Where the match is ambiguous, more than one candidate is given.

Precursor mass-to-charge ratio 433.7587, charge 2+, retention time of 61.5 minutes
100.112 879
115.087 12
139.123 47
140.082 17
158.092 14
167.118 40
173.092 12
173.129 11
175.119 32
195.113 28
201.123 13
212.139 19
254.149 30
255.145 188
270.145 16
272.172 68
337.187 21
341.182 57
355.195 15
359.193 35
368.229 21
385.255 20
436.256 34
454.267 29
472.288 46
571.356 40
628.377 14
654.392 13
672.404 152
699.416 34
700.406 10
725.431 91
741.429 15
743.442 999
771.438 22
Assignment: ALPAELPR
Probability: 75%
Alternatives: PPSLSPLR (15%)
More than one sequence is compatible with the scan.
Neutral mass: 865.503 Da
Ions assigned (first sequence):
255.145 → y2-NH3
272.172 → y2
167.118 → b2-H2O
175.119 → y1
368.229 → y3-NH3
385.255 → y3
158.092 → y1-NH3

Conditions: Enzymatic digestion was performed using trypsin. Measurements were performed with Q Exactive HF as the instrument.